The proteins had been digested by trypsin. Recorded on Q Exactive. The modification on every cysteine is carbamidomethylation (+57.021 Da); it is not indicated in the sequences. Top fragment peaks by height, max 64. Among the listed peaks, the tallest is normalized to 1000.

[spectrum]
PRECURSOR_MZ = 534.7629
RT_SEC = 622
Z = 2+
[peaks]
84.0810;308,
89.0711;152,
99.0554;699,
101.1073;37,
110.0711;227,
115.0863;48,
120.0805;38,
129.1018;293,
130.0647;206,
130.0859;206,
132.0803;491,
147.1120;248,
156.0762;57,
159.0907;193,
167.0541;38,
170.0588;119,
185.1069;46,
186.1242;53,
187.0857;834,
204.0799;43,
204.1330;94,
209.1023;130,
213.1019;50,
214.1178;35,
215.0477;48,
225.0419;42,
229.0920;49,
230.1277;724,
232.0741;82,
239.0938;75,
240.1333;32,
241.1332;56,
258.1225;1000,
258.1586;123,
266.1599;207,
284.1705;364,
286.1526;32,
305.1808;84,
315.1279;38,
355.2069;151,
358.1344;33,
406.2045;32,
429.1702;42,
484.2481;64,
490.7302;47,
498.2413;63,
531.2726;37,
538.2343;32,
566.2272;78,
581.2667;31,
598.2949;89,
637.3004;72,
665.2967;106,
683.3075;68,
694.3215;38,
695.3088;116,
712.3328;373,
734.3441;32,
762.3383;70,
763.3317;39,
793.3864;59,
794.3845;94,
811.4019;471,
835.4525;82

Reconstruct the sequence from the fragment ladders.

Charge 2+ and m/z 534.7629 put the neutral mass of the precursor at 1067.511 Da.

The y series is read from the C-terminus and starts from water plus a proton (19.018):
y1 147.1120: +128.0942 = K
y2 284.1705: +137.0585 = H
y3 355.2069: +71.0364 = A
y4 484.2481: +129.0412 = E
y5 598.2949: +114.0468 = N
y6 712.3328: +114.0379 = N
y7 811.4019: +99.0691 = V
Taking the last y ion from MH+ leaves 257.12 = a gap consistent with A + W, or E + Q

Reading, N- to C-terminus: <257.12>VNNEAHK (unresolved stretches are given as masses).

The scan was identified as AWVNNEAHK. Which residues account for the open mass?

257.12 = AW (calculated 257.116)
The peptide's calculated mass is 1067.515 Da.

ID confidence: 0.99
Fragment annotation:
147.1120  y1
284.1705  y2
355.2069  y3
484.2481  y4
598.2949  y5
712.3328  y6
811.4019  y7
406.2045  y7²⁺
258.1225  b2
129.1018  y1-H2O
130.0859  y1-NH3
266.1599  y2-H2O
581.2667  y5-NH3
694.3215  y6-H2O
695.3088  y6-NH3
793.3864  y7-H2O
490.7302  y8-NH3²⁺
230.1277  a2
186.1242  int(VN-CO)
209.1023  int(AH)
214.1178  int(VN)
229.0920  int(NN)
258.1586  int(WV-CO)
286.1526  int(WV)
315.1279  int(NEA)
358.1344  int(NNE)
429.1702  int(NNEA)
84.0810  Imm-K-NH3
101.1073  Imm-K
110.0711  Imm-H
159.0907  Imm-W